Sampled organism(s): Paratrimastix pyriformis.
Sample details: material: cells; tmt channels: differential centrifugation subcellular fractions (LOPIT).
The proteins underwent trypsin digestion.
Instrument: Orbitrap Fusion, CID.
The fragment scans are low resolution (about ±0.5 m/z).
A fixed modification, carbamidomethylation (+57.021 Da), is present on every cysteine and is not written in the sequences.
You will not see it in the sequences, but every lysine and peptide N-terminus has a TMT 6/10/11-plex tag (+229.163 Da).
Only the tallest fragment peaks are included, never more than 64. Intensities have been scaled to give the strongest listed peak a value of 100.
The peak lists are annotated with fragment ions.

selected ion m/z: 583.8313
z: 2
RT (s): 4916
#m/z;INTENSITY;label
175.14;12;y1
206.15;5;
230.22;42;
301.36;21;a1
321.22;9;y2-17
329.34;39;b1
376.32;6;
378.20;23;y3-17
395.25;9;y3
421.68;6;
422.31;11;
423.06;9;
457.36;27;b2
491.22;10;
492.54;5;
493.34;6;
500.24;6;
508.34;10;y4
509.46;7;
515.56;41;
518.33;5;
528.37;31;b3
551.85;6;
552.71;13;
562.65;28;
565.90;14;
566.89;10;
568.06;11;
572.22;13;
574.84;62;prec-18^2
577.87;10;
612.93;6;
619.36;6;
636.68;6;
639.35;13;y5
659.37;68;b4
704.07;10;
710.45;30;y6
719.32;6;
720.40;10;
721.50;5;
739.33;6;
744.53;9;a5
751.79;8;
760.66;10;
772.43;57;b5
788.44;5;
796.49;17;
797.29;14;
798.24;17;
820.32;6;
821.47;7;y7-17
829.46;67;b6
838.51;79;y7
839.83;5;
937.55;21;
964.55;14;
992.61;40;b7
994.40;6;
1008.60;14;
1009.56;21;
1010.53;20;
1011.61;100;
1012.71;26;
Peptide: VQAMIGYR
Confidence in the match: 0.99
Modified residues: only the fixed ones | Monoisotopic mass: 1165.6481 Da | Matched intensity: 50% | Bond coverage: 7 of 7 | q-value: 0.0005 | Protein match: 26S proteasome regulatory subunit 7 (PAPYR_10543, A0ABQ8U9I3) | Protein's organism: Paratrimastix pyriformis